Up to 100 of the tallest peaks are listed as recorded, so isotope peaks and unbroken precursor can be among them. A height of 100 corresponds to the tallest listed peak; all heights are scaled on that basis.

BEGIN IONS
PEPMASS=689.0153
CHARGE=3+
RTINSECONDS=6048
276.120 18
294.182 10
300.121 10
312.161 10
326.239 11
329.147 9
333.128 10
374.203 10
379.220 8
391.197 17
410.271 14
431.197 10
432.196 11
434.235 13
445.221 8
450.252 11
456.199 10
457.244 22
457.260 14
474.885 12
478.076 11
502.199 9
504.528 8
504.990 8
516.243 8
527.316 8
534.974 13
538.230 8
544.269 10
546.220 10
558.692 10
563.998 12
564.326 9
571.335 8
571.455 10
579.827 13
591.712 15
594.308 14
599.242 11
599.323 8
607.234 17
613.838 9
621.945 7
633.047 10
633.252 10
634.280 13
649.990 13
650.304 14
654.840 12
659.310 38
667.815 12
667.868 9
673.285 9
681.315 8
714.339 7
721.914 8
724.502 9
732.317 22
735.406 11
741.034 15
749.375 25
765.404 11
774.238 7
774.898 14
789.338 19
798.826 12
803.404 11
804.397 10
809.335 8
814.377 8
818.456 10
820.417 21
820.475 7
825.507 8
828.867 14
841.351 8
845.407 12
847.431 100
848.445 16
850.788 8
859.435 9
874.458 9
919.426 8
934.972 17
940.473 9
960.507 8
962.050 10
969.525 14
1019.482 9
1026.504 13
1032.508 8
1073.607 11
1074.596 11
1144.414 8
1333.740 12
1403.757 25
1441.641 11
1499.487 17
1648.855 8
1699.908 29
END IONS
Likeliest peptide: SVDPSM(ox)VLM(ox)LLNYLYFK
Probability: 99%
Modified residues: oxidation on M6 and oxidation on M9
Calculated mass: 2064.0312 Da
Precursor mass error: -3.4 ppm
Bonds covered: 8 of 16
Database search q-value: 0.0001
Peak annotations: 847.431 -> y6; 1699.908 -> y14-CH4SO; 457.244 -> y3; 732.317 -> b7; 1333.740 -> y10; 845.407 -> b8; 1073.607 -> y8; 633.252 -> b6; 294.182 -> y2; 960.507 -> y7; 1648.855 -> y13-H2O

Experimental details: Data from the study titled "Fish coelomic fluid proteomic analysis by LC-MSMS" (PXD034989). Digestion was done with trypsin. Acquisition instrument: timsTOF Pro.